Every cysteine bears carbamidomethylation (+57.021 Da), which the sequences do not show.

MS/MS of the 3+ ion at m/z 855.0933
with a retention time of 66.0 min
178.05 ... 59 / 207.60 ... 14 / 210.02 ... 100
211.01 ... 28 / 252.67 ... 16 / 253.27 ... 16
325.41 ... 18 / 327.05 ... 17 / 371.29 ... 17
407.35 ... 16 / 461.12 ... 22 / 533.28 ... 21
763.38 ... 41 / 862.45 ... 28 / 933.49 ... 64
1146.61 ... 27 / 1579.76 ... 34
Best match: GVVATTDAVEGCTGVNVAVMVGGFPR
Match probability: 0.60
Fragment matches: y5 at 533.28, y7 at 763.38, y8 at 862.45, y9 at 933.49, y11 at 1146.61

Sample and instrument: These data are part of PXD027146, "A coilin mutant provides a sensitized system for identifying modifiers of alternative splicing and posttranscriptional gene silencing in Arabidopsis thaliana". The origin of the sample is Arabidopsis thaliana. Recorded for this sample: strain: Col-0; material: seedlings; time: 2 weeks old. Protein cleavage by trypsin. Fragmentation: HCD; instrument: Q Exactive.